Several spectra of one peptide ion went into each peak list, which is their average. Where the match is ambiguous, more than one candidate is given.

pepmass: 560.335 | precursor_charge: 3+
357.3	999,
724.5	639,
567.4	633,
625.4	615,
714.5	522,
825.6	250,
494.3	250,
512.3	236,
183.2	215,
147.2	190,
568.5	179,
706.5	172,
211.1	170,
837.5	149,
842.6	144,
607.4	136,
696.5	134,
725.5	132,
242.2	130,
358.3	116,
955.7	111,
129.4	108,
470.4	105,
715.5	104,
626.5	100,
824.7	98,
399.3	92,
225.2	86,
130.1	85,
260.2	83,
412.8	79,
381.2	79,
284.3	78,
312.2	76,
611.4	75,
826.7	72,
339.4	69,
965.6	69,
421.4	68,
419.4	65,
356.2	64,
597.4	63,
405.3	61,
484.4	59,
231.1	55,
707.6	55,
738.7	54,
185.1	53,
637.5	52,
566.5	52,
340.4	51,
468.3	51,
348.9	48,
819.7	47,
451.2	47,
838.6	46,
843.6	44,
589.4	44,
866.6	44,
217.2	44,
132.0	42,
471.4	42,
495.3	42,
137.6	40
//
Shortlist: {"SSHSLLVLQFPLPLK": "99%"}
Modifications: none
Formula: C80H131N19O20
Ions assigned:
- y1, 147.2
- y2-H2O, 242.2
- y2, 260.2
- b3, 312.2
- y3-H2O, 339.4
- y3, 357.3
- y3 isotope, 358.3
- b4-H2O, 381.2
- b4, 399.3
- b8²⁺, 419.4
- y4, 470.4
- y4 isotope, 471.4
- b5-H2O, 494.3
- b5-H2O isotope, 495.3
- b5, 512.3
- y5, 567.4
- y5 isotope, 568.5
- b6-H2O, 607.4
- b6, 625.4
- b6 isotope, 626.5
- y6-H2O, 696.5
- y6, 714.5
- y6 isotope, 715.5
- b7, 724.5
- b7 isotope, 725.5
- y7-NH3, 825.6
- y7-NH3 isotope, 826.7
- b8, 837.5
- b8 isotope, 838.6
- y7, 842.6
- y7 isotope, 843.6
- y8, 955.7
- b9, 965.6

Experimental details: The origin of the sample is Zea mays. Fragmentation: HCD. Expect fragment mass errors of up to 0.5 m/z.